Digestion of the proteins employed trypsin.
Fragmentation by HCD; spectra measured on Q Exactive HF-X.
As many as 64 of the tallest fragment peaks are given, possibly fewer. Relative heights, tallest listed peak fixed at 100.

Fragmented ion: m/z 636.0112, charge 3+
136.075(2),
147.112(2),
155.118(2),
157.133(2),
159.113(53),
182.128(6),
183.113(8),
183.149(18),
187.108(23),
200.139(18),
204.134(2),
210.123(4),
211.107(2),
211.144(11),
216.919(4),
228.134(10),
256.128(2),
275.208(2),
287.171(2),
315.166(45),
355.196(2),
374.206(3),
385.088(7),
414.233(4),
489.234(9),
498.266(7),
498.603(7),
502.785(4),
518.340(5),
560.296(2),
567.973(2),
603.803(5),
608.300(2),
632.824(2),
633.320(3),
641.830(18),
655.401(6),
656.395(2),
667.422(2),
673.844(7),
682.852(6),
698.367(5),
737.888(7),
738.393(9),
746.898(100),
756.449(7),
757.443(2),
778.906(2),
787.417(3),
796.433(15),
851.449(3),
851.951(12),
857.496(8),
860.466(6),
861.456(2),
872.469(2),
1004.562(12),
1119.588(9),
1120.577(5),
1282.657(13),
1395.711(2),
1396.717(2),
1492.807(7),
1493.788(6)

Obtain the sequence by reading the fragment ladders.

Precursor neutral mass is 1905.012 Da (m/z 636.0112, charge state 3+).

y series | from C-terminus | start H2O + H+ (19.018):
y1 147.112: +128.094 = K
y2 275.208: +128.096 = K
y4 518.340: +243.132 = perhaps D + K, or R + S (order unknown)
y5 655.401: +137.061 = H
y6 756.449: +101.048 = T
y7 857.496: +101.047 = T
y8 1004.562: +147.066 = F
y9 1119.588: +115.026 = D
y10 1282.657: +163.069 = Y
y12 1492.807: +210.150 = perhaps L/I + P (order unknown)
From the final y ion to the whole peptide (MH+): 413.21 = residues not identified by this step

Take a proton (1.007) as the start and read the b series from the N-terminus:
b2 187.108: +186.101 = perhaps S + V (order unknown)
b3 315.166: +128.058 = Q
b4 414.233: +99.067 = V

From these steps alone: <gap 186.101>QV<gap 210.150>YDFTTH<gap 243.132>KK.

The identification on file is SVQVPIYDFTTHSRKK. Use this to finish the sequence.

186.101: SV, 186.100 by calculation
210.150: PI, 210.137 by calculation
243.132: SR, 243.133 by calculation
The whole peptide comes to 1905.011 Da, against 1905.012 measured.

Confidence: 0.99
Assigned peaks: 147.112 y1; 275.208 y2; 518.340 y4; 655.401 y5; 756.449 y6; 857.496 y7; 1004.562 y8; 502.785 y8^2+; 1119.588 y9; 560.296 y9^2+; 1282.657 y10; 641.830 y10^2+; 698.367 y11^2+; 1492.807 y12; 746.898 y12^2+; 796.433 y13^2+; 860.466 y14^2+; 187.108 b2; 315.166 b3; 414.233 b4; 632.824 y10-H2O^2+; 633.320 y10-NH3^2+; 737.888 y12-H2O^2+; 738.393 y12-NH3^2+; 787.417 y13-H2O^2+; 851.449 y14-H2O^2+; 851.951 y14-NH3^2+; 159.113 a2; 287.171 a3; 183.149 internal PI-CO; 200.139 internal VQ-CO; 211.144 internal PI; 228.134 internal VQ; 374.206 internal PIY; 489.234 internal PIYD; 136.075 immonium Y